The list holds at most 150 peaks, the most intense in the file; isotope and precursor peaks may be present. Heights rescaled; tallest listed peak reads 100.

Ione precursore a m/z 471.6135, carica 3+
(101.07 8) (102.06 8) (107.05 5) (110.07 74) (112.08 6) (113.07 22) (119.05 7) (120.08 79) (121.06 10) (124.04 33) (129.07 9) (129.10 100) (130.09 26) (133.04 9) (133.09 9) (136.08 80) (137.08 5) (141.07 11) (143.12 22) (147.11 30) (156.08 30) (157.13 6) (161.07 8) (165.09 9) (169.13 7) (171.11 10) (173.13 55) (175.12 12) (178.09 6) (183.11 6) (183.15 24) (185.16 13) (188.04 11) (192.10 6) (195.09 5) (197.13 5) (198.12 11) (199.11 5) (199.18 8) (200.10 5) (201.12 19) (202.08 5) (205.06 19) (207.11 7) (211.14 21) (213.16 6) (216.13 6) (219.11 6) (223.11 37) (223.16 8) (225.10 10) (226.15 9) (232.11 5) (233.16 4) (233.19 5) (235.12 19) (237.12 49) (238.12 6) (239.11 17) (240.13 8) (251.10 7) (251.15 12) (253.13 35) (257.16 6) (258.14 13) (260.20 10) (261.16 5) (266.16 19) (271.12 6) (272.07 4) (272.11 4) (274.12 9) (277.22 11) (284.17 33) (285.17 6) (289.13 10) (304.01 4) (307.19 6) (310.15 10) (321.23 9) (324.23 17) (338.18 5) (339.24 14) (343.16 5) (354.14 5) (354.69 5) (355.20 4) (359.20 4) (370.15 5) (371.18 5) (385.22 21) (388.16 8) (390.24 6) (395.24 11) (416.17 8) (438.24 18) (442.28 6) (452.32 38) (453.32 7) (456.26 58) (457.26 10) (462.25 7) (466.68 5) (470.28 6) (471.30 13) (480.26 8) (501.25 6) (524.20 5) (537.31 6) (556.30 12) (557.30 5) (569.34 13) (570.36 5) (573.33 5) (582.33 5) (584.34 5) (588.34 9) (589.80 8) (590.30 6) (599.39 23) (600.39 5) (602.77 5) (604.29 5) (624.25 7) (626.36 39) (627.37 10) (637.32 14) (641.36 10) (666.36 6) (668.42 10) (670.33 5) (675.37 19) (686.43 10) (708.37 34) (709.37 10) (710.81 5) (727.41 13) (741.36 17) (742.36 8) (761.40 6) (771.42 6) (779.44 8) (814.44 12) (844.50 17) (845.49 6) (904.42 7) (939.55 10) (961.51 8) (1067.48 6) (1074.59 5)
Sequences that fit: {"KPIIFSTGIATHK": 0.99}
Elemental formula: C66H109N17O17
Monoisotopic mass: 1411.8187 Da
Protein match: Pseudaminic acid synthase (pseI, A0AAI8QI05)
Protein positions: 138-150
Species: Helicobacter cinaedi
Measured neutral mass: 1411.819 Da
Order taken from the database: K1-P2
Fragment matches: 110.07 Imm-H, 120.08 Imm-F, 129.10 y1-H2O, 130.09 y1-NH3, 147.11 y1, 226.15 b2, 266.16 y2-H2O, 284.17 y2, 285.17 y2 M+1, 310.15 internal ATH, 321.23 b3-H2O, 324.23 internal PII, 339.24 b3, 355.20 y7-H2O 2+, 385.22 y3, 438.24 y4-H2O, 452.32 b4, 453.32 b4 M+1, 456.26 y4, 457.26 y4 M+1, 569.34 y5, 599.39 b5, 600.39 b5 M+1, 626.36 y6, 627.37 y6 M+1, 668.42 b6-H2O, 686.43 b6, 727.41 y7, 814.44 y8, 844.50 b8, 961.51 y9, 1074.59 y10
Likely interfering peptide: TYSLDTHYYHDDVQK, 4+, precursor 471.97. Ions: 604.29 y5, 741.36 y6, 904.42 y7, 1067.48 y8

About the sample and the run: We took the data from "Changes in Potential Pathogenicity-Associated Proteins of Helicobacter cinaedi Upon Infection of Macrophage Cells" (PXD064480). The biological source of the sample is Helicobacter cinaedi CCUG 18818 = ATCC BAA-847. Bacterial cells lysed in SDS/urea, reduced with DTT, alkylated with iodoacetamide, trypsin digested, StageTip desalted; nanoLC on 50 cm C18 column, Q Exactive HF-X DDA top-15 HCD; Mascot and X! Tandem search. Sample details: strain: ATCC BAA-847. Proteolysis: trypsin.